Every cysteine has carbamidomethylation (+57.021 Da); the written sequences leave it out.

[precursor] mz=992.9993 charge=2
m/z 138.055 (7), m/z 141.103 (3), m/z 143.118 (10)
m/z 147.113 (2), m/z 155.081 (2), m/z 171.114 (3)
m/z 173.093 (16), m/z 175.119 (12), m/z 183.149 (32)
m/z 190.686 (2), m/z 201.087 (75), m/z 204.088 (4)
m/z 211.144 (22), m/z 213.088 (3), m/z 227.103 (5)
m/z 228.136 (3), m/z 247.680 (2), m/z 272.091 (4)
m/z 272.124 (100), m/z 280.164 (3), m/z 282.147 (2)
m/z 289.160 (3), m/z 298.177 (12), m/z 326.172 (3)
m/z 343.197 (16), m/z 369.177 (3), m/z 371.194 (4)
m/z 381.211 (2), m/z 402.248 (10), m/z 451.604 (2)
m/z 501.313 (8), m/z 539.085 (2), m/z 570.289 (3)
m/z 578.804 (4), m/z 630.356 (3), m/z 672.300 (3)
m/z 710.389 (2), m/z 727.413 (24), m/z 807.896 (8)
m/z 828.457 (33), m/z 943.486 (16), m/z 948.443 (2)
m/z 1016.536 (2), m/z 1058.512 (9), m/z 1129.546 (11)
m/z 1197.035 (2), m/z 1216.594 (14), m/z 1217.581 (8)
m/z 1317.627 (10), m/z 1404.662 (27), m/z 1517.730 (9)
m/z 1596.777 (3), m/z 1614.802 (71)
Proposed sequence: AEAVPLSTSADDTPEVLNR, probability 99%
Elemental formula: C83H137N23O33
Theoretical neutral mass: 1983.9749 Da
Error: +4.6 ppm
Share of listed intensity explained: 90%
Backbone bonds with an ion: 17 of 18
From protein: Phosphatidate cytidylyltransferase (CDS2, A0ABI7XMI4)
Taxon: Felis catus
Observed mass: 1983.984 Da
Stretches of unproven order: A1-E2
Explained peaks: 143.118 = internal AV-CO; 171.114 = internal AV; 173.093 = a2+; 175.119 = y1+; 183.149 = internal PL-CO; 201.087 = b2+; 211.144 = internal PL; 227.103 = internal PE; 228.136 = internal LN; 272.124 = b3+; 280.164 = internal PLS-H2O; 289.160 = y2+; 298.177 = internal PLS; 326.172 = internal PEV; 343.197 = a4+; 371.194 = b4+; 402.248 = y3+; 501.313 = y4+; 630.356 = y5+; 710.389 = y6-NH3+; 727.413 = y6+; 807.896 = y15++; 828.457 = y7+; 943.486 = y8+; 1058.512 = y9+; 1129.546 = y10+; 1216.594 = y11+; 1317.627 = y12+; 1404.662 = y13+; 1517.730 = y14+; 1596.777 = y15-H2O+; 1614.802 = y15+

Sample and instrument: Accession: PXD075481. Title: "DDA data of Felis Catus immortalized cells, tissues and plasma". The specimen is from Felis catus. Sample conditions: material: brain tissue; health: healthy. The protease used was trypsin. Spectra from Q Exactive HF, fragmentation method HCD.